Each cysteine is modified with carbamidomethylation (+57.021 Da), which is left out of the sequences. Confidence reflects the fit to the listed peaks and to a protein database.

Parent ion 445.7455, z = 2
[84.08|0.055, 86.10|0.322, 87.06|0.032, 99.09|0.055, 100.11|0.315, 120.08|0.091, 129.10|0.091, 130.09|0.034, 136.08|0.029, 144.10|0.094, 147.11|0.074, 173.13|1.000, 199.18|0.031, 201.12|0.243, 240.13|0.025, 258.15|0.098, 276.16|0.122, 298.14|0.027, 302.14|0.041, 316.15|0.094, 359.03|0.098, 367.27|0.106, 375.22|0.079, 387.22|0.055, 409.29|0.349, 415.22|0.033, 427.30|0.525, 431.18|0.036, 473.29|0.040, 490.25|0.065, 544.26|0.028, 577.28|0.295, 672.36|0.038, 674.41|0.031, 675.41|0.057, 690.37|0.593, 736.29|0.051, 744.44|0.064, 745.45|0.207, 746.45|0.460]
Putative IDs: unassigned
Observed mass: 889.476 Da

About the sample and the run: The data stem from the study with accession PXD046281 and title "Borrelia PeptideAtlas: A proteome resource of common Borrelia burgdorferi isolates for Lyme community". The sample derives from Borreliella burgdorferi. Conditions of this sample: run type: fraction series; strain: B31-5A4; extract: total proteome, high pH reversed-phase fractionation; fraction: fraction 8.